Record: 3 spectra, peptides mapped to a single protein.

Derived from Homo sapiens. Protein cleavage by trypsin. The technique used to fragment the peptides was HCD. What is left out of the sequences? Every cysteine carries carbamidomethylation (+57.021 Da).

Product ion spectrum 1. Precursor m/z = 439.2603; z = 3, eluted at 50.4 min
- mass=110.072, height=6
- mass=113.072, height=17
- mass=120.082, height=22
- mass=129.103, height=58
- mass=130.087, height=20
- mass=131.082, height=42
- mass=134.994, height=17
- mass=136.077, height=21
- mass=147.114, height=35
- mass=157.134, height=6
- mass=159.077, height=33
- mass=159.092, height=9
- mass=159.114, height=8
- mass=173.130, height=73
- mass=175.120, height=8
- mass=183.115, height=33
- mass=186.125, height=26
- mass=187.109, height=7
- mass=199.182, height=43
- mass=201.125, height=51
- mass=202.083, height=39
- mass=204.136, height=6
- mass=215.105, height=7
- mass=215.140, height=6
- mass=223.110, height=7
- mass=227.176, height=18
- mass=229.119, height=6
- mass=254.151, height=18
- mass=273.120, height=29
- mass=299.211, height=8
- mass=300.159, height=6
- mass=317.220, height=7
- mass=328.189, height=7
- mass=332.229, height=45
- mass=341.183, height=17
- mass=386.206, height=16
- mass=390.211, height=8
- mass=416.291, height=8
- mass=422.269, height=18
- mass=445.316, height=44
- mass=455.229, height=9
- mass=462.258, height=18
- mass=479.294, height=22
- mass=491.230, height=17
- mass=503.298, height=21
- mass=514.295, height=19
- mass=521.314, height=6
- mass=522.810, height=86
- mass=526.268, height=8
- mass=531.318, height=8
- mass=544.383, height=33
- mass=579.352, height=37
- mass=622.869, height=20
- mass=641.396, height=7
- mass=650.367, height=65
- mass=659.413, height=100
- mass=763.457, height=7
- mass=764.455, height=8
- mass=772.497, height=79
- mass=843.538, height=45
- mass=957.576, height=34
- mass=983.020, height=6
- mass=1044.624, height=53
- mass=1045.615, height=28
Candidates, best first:
1. ASLSNALDVLGKK | 0.99
Peak identities:
147.11 y1
332.23 y3
445.32 y4
544.38 y5
659.41 y6
772.50 y7
843.54 y8
422.27 y8^2
957.58 y9
479.29 y9^2
522.81 y10^2
579.35 y11^2
622.87 y12^2
159.08 b2
129.10 y1-H2O
130.09 y1-NH3
641.40 y6-H2O
514.30 y10-NH3^2
254.15 b3-H2O
341.18 b4-H2O
455.23 b5-H2O
526.27 b6-H2O
131.08 a2
173.13 int(SL-CO)
183.12 int(SL-H2O)
186.13 int(GK)
187.11 int(DV-CO)
201.13 int(SL)
202.08 int(SN)
215.11 int(DV)
229.12 int(LD)
273.12 int(SNA)
299.21 int(LGK)
300.16 int(ALD)
328.19 int(LDV)
386.21 int(LSNA)

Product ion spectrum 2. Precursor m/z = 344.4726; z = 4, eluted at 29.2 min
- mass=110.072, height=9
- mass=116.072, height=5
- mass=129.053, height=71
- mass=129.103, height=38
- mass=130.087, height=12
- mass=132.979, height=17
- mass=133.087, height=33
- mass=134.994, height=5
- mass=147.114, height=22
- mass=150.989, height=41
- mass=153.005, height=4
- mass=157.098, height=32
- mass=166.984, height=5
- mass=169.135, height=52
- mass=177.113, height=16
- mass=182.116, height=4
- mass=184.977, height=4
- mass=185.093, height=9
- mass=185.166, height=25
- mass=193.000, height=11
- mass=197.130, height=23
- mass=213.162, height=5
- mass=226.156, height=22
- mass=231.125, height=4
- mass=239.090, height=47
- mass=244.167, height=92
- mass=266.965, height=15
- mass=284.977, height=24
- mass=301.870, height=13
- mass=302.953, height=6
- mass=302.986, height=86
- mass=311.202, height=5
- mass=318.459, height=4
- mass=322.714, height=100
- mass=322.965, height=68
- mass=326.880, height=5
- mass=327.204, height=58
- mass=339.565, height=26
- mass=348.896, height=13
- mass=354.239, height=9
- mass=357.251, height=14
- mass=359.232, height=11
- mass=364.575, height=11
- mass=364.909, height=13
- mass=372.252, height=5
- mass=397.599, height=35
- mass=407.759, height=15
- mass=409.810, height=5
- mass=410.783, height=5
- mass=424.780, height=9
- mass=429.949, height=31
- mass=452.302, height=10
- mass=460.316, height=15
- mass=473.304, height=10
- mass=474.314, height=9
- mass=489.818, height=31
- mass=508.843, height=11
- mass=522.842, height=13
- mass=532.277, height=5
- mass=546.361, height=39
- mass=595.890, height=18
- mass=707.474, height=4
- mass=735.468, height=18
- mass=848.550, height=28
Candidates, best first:
1. SPVITRKHVLPK | 0.99
Peak identities:
147.11 y1
244.17 y2
357.25 y3
489.82 y8^2
326.88 y8^3
546.36 y9^2
364.58 y9^3
595.89 y10^2
397.60 y10^3
429.95 y11^3
322.71 y11^4
185.09 b2
129.10 y1-H2O
130.09 y1-NH3
226.16 y2-H2O
157.10 a2
110.07 Imm-H
322.97 y11^4 13C
364.91 y9^3 13C

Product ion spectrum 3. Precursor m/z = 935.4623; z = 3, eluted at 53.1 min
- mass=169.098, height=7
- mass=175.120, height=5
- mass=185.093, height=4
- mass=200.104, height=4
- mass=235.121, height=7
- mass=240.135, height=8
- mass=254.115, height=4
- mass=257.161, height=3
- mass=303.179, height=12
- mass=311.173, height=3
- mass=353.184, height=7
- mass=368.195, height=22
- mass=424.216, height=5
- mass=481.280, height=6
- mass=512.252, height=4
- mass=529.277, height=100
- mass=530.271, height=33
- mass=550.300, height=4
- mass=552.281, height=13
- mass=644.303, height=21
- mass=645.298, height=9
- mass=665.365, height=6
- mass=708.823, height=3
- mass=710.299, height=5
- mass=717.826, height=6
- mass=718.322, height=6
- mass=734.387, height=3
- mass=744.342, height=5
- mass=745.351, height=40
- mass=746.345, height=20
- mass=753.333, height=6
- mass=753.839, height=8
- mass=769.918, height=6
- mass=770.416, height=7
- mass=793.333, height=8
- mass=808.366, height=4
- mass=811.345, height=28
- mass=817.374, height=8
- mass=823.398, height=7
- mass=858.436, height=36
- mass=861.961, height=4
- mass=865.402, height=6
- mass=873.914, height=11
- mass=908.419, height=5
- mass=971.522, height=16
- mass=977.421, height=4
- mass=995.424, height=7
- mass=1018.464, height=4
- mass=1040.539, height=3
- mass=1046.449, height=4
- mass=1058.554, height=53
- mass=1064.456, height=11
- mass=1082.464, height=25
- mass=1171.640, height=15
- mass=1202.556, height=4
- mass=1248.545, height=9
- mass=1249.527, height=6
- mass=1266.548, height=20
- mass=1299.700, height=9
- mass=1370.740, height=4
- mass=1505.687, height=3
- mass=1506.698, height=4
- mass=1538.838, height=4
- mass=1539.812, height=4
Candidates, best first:
1. HPM(ox)VNDTPSSPSPAAQISLLTDPEQR | 0.99
Peak identities:
175.12 y1
303.18 y2
529.28 y4
644.30 y5
745.35 y6
858.44 y7
971.52 y8
1058.55 y9
1171.64 y10
1299.70 y11
1370.74 y12
1538.84 y14
769.92 y14^2
861.96 y16^2
235.12 b2
710.30 b6
811.35 b7
995.42 b9
1082.46 b10
1266.55 b12
717.83 b14^2
1505.69 b15
817.37 b16^2
873.91 b17^2
512.25 y4-NH3
1040.54 y9-H2O
793.33 b7-H2O
977.42 b9-H2O
1018.46 b10-CH4SO
1064.46 b10-H2O
1202.56 b12-CH4SO
1248.55 b12-H2O
1249.53 b12-NH3
708.82 b14-H2O^2
744.34 b15-H2O^2
808.37 b16-H2O^2
865.40 b17-NH3^2
908.42 b18-H2O^2
169.10 int(PA)
185.09 int(PS)
200.10 int(AQ)
240.14 int(PAA)
353.18 int(PSPA)
368.20 int(PAAQ)
481.28 int(PAAQI)
552.28 int(PSPAAQ)
718.32 b14^2 13C
770.42 y14^2 13C
1506.70 b15 13C

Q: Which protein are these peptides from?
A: Uncharacterized protein C16orf46 (C16orf46, Q6P387).

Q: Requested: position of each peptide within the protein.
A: ASLSNALDVLGKK (216-228), HPMVNDTPSSPSPAAQISLLTDPEQR (272-297), SPVITRKHVLPK (346-357).

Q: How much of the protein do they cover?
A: 51 of 395 residues, which is 13%.